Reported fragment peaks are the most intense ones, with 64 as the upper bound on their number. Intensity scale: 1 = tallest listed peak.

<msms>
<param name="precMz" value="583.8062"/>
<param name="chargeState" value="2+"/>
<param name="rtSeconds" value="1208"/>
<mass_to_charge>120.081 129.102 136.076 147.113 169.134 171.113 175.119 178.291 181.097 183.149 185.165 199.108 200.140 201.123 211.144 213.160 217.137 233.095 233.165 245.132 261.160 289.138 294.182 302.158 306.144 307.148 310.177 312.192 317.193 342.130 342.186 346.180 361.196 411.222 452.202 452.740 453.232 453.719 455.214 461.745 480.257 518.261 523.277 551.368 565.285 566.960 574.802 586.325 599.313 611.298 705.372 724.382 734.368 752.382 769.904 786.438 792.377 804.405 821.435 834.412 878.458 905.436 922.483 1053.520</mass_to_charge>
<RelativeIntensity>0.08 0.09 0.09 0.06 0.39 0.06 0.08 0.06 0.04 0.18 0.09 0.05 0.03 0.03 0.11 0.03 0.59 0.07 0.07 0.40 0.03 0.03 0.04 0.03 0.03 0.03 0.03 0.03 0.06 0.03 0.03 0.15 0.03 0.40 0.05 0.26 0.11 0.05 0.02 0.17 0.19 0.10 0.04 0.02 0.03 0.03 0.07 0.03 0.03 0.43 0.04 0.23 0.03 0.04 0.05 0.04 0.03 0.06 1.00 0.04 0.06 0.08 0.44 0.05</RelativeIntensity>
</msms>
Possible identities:
  LMTPIMYAAR (99%)
Modifications: none; Molecular formula: C52H87N13O13S2; Mass error: -0.8 ppm; Matched intensity: 75%; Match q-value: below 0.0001; Protein: Ankyrin repeat, SAM and basic leucine zipper domain-containing protein 1 (Asz1, Q8VD46); Observed mass: 1165.598 Da; Stretches of unproven order: none
Annotated peaks:
175.119	y1
317.193	y3
480.257	y4
611.298	y5
724.382	y6
821.435	y7
411.222	y7++
922.483	y8
461.745	y8++
1053.520	y9
245.132	b2
346.180	b3
804.405	y7-NH3
452.740	y8-H2O++
453.232	y8-NH3++
518.261	y9-H2O++
217.137	a2
574.802	prec-H2O++
171.113	internal-TP-CO
181.097	internal-TP-H2O
183.149	internal-PI-CO
199.108	internal-TP
211.144	internal-PI
233.095	internal-MT
294.182	internal-TPI-H2O
306.144	internal-YAA
312.192	internal-TPI
342.186	internal-PIM
136.076	imm. Y

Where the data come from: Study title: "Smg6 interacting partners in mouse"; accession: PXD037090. Organism: Mus musculus. The sample: material: chromatoid body from testis; genotype: control (Smg6 floxed, Ngn3-Cre negative); extract: DDX4 immunoprecipitation (chromatoid body isolation). Cleaved with trypsin. Peptides were fragmented with HCD and the spectra were recorded on LTQ Orbitrap Elite.